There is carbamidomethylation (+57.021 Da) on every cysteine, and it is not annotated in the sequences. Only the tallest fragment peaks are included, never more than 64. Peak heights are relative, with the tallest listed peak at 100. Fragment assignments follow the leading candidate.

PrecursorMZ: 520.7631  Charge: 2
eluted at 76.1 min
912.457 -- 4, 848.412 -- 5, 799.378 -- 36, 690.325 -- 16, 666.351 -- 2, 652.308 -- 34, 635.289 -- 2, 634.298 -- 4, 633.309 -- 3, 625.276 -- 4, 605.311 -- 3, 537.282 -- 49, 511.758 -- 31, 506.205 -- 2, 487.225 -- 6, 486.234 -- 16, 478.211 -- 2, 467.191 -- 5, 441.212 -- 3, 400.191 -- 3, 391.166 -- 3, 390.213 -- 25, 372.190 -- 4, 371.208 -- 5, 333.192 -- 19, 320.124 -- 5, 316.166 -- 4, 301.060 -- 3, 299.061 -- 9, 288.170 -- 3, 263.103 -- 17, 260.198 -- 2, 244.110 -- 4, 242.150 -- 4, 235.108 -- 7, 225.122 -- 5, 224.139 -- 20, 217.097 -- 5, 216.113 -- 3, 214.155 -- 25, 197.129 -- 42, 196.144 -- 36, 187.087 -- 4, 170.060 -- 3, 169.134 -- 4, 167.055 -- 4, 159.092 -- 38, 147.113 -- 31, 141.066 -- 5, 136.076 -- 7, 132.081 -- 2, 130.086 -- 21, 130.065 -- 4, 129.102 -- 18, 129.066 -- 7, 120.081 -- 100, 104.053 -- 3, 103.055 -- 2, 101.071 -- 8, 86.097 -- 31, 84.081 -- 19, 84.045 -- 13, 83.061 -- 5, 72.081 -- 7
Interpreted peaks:
y1 147.113
y2 333.192
y3 390.213
y4 537.282
y5 652.308
y6 799.378
y6^2 400.191
y7 912.457
b2 242.150
y1-H2O 129.102
y1-NH3 130.086
y2-NH3 316.166
b2-H2O 224.139
b2-NH3 225.122
b3-H2O 371.208
b3-NH3 372.190
b4-H2O 486.234
b5-H2O 633.309
b6-H2O 690.325
a1 101.071
a2 214.155
prec-H2O^2 511.758
int. FD-CO 235.108
int. FD 263.103
int. DFG 320.124
int. FDFG 467.191
int. DFGW 506.205
Q-NH3 immonium 84.045
K-NH3 immonium 84.081
L/I immonium 86.097
F immonium 120.081
W immonium 159.092
Peptide matches:
1. QLFDFGWK [high, 99%]
Mods: none
Elemental formula: C52H69N11O12
Monoisotopic mass: 1039.5127 Da
Matched intensity: 76%
Bond coverage: 7 of 7
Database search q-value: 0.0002
Protein: Glycosyl hydrolase, family 2 (PBR_0787, D8E0G2)
Species: Segatella baroniae
Measured neutral mass: 1039.512 Da

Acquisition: Sample: Segatella baroniae B14. Sample details: strain: B14; material: cells; medium: M2-B. For digestion, trypsin was used. The instrument was Q Exactive HF, and the fragmentation method was HCD.